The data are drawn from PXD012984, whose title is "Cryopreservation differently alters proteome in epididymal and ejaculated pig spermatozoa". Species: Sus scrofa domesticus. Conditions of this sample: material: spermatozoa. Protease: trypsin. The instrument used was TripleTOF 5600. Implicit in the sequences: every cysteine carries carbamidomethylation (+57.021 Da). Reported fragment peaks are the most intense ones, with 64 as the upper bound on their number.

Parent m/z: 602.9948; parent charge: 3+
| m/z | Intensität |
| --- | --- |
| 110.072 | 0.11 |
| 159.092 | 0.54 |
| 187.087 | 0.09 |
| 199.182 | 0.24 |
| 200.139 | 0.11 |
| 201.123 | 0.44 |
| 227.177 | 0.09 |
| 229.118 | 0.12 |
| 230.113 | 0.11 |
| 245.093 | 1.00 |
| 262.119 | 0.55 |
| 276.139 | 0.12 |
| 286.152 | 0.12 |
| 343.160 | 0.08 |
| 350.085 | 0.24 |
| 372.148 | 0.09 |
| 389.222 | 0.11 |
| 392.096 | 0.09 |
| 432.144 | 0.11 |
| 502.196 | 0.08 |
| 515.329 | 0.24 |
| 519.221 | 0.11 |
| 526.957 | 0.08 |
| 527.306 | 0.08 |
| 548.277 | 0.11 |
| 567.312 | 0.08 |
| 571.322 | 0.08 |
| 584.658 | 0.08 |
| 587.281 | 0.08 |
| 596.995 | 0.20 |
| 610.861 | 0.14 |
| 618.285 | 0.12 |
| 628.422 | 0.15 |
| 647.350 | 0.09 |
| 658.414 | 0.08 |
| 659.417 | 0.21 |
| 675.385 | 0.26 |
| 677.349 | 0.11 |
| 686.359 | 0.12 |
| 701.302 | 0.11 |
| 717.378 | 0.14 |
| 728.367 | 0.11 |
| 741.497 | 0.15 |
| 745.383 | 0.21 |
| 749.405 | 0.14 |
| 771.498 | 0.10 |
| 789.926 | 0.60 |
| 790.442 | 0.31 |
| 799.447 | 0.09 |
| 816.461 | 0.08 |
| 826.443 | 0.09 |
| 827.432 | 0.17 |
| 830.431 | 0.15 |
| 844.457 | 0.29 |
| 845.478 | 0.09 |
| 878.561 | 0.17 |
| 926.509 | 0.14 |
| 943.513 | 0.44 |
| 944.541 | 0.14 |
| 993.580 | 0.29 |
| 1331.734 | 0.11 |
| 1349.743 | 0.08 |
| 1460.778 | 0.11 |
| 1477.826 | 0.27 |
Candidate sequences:
#1 DLTQENIDHLLLNLR (99%)
PTMs: none
Calculated monoisotopic mass: 1805.9636 Da
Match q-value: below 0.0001
Measured neutral mass: 1805.963 Da
Order not fixed by the main ion series: D1-L2, L12-R15
Ions assigned:
y4	515.329
y5	628.422
y6	741.497
y7	878.561
y8	993.580
y10^2+	610.861
y11	1349.743
y11^2+	675.385
y12	1477.826
y13^2+	789.926
y13^3+	526.957
b2	229.118
b6	701.302
y11-H2O	1331.734
y12-NH3	1460.778
a2	201.123
precursor-H2O^3+	596.995
internal-NID	343.160
internal-QEN	372.148
immonium H	110.072